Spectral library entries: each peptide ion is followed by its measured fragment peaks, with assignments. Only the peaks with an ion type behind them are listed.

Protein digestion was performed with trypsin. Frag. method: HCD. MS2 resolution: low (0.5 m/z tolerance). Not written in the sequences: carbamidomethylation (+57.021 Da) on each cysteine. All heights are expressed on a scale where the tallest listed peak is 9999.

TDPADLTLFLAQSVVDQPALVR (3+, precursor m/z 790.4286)
[175.2,1299] [y1+]|[189.2,733] [a2+]|[217.2,1039] [b2+]|[342.3,665] [y6++]|[387.3,619] [y3+]|[458.4,626] [y4+]|[500.4,572] [b5+]|[555.4,6450] [y5+]|[556.5,1544] [y5+ isotope]|[613.3,1651] [b6+]|
[666.5,910] [y6-NH3+]|[683.6,6049] [y6+]|[684.5,1150] [y6+ isotope]|[696.4,784] [b7-H2O+]|[714.5,801] [b7+]|[798.6,6821] [y7+]|[809.6,1181] [b8-H2O+]|[827.5,1617] [b8+]|[828.4,665] [b8+ isotope]|[897.7,9999] [y8+]|
[898.7,4013] [y8+ isotope]|[956.7,920] [b9-H2O+ or b18++]|[974.7,2247] [b9+]|[975.6,992] [b9+ isotope]|[996.7,2871] [y9+]|[997.7,1091] [y9+ isotope]|[1083.8,4379] [y10+]|[1084.8,1811] [y10+ isotope]|[1087.7,871] [b10+]|[1088.7,612] [b10+ isotope]|
[1158.8,868] [b11+]|[1211.9,2109] [y11+]|[1282.9,1025] [y12+]
How sure: very high, 99%

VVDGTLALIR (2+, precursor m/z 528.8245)
[171.2,7493] [a2+]|[175.1,1876] [y1+]|[199.2,3140] [b2+]|[343.3,866] [a4+]|[383.3,828] [y3-H2O+]|[472.4,1327] [y4+ or b5+]|[585.6,1579] [y5+]|[656.6,1046] [b7+]|[686.5,967] [y6+]|[743.6,3624] [y7+]|
[858.7,9999] [y8+]|[859.6,2295] [y8+ isotope]|[957.6,1238] [y9+]
How sure: very high, 99%

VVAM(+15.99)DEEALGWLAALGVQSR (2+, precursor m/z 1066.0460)
[199.2,3817] [b2+]|[546.4,3700] [y5+]|[643.2,2146] [b6-H2O+]|[730.4,3314] [y7+]|[762.5,2739] [a7+]|[801.5,9999] [y8+]|[914.6,6808] [y9+]|[1031.5,2887] [b10+]|[1157.8,9809] [y11+]|[1159.0,3762] [y11+ isotope]|
[1217.8,2261] [b11+]|[1270.7,2582] [y12+]|[1600.0,3404] [y15+]
How sure: very high, 99%

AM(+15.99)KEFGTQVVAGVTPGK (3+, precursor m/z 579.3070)
[201.1,2575] [b2-H2O+]|[301.2,9999] [y3+]|[384.4,1815] [y4-H2O+]|[402.3,3553] [y4+]|[455.3,2440] [b8++]|[484.4,2251] [y5-NH3+]|[504.9,2412] [b9++]|[558.5,6674] [y6+]|[559.4,1599] [y6+ isotope]|[629.5,7197] [y7+]|
[630.5,3070] [y7+ isotope]|[728.6,4886] [y8+]|[759.5,1859] [y15++]|[827.6,2002] [y9+]|[909.6,2390] [b8+]
How sure: very high, 99%